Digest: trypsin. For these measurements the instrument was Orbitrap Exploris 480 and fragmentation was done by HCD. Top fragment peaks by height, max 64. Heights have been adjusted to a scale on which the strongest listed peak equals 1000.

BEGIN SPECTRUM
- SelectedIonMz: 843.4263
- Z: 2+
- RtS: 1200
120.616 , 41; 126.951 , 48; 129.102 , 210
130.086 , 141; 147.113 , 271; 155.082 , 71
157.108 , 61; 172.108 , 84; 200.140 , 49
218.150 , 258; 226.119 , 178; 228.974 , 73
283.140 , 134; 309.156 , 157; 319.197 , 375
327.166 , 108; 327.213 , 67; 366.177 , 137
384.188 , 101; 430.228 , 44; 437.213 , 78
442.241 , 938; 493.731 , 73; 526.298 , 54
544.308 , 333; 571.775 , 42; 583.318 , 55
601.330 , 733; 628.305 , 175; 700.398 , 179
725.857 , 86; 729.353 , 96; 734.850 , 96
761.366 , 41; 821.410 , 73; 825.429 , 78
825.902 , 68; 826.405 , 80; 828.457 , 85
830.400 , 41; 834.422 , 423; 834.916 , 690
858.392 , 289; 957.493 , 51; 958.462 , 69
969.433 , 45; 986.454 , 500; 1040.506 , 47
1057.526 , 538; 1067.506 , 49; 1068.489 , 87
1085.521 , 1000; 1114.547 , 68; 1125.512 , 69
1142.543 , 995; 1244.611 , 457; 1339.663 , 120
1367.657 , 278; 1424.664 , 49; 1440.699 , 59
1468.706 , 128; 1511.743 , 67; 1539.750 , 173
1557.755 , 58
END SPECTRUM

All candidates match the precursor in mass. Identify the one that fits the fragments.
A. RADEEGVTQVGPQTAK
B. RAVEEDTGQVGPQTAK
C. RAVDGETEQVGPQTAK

Choose C, RAVDGETEQVGPQTAK. Match counts for b and y ions: 17 for A, 18 for B and 23 for C.

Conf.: 99%
Peaks accounted for: y1-H2O at 129.102; y1-NH3 at 130.086; y1 at 147.113; int GP at 155.082; y2-H2O at 200.140; y2 at 218.150; int PQ at 226.119; int GPQ at 283.140; int PQT-H2O at 309.156; y3 at 319.197; int PQT at 327.166; b3 at 327.213; int GPQT at 384.188; y4-NH3 at 430.228; b4 at 442.241; b9++ at 493.731; y5-H2O at 526.298; y5 at 544.308; b11++ at 571.775; y6-H2O at 583.318; y6 at 601.330; b6 at 628.305; y7 at 700.398; b7 at 729.353; b14++ at 734.850; b15-H2O++ at 761.366; y8 at 828.457; a8 at 830.400; prec-H2O++ at 834.422; prec-NH3++ at 834.916; b8 at 858.392; y9 at 957.493; a9 at 958.462; b9-NH3 at 969.433; b9 at 986.454; a10 at 1057.526; b10-H2O at 1067.506; b10-NH3 at 1068.489; b10 at 1085.521; a11 at 1114.547; b11-NH3 at 1125.512; b11 at 1142.543; y12 at 1244.611; a13 at 1339.663; b13 at 1367.657; y14-H2O at 1440.699; b14 at 1468.706; y15-H2O at 1511.743; b15 at 1539.750